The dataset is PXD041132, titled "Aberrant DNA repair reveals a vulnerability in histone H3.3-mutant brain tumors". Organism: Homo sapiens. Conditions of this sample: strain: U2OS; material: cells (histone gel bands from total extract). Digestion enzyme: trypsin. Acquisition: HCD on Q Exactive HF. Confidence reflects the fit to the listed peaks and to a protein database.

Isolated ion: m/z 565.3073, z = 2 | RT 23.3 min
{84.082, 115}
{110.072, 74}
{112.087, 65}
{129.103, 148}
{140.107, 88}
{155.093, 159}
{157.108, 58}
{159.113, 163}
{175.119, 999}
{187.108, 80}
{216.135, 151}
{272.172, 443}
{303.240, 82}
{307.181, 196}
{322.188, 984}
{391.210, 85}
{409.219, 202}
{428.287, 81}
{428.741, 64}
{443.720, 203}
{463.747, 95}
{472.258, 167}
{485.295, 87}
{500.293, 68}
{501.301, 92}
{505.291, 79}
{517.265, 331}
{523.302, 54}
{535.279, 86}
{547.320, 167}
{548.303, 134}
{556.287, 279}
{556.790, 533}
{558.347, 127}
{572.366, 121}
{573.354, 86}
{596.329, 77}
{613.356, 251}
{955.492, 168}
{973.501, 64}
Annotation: 175.12 (y1) | 485.30 (y4) | 613.36 (y5) | 307.18 (y5²⁺) | 428.74 (y7²⁺) | 472.26 (y8²⁺) | 187.11 (b2) | 517.27 (b5) | 955.49 (b9) | 157.11 (y1-H2O) | 596.33 (y5-NH3) | 463.75 (y8-NH3²⁺) | 159.11 (a2) | 556.79 (p-NH3²⁺) | 216.14 (int. SK) | 84.08 (Imm-K-NH3) | 112.09 (Imm-R-NH3)
ID: SVSKDQPGRR, very high, 99%
Monoisotopic mass: 1128.6000 Da | Precursor error: +0.1 ppm | Intensity explained: 48% | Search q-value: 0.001 | Taxon: Homo sapiens | Precursor neutral mass: 1128.600 Da | Stretches of unproven order: S1-V2, K4-D5, P7-R9